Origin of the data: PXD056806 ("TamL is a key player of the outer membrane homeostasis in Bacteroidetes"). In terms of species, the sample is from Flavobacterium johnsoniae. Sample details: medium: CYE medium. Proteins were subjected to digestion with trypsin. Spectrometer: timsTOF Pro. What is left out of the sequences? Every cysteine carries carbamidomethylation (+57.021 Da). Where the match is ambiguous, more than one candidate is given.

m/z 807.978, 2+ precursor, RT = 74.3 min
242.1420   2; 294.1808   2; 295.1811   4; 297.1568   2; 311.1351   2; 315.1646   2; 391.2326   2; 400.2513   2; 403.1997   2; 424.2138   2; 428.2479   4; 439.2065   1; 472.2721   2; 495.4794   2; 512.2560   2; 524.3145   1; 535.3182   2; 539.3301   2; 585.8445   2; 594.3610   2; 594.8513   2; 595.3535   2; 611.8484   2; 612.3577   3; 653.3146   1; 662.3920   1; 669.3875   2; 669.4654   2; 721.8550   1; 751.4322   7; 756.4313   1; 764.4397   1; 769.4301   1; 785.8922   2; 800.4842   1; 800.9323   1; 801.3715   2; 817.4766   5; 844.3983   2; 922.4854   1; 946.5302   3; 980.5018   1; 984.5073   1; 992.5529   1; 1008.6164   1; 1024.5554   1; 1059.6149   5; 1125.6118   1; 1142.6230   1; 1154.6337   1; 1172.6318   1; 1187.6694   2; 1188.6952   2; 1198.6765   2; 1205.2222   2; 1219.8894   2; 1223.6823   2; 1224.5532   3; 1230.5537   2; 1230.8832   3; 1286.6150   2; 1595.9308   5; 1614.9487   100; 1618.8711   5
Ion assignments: 294.1808 y2 +FK; 817.4766 y7; 946.5302 y8 +E; 1059.6149 y9 +I; 594.3610 y10²⁺ +K; 751.4322 y13²⁺ +SNI; 315.1646 b3 +ISN; 428.2479 b4 +I; 1008.6164 b9; 611.8484 b11²⁺ +VD; 585.8445 y10-NH3²⁺; 297.1568 b3-H2O; 391.2326 b7-NH3²⁺; 400.2513 a4; 1614.9487 p
Ranking:
1. ISNIKIEPIVDVFK	near certain, 99%
Modified residues: none; Chemical formula: C76H127N17O21; Matched intensity: 60%; Species: Flavobacterium johnsoniae; Measured neutral mass: 1613.941 Da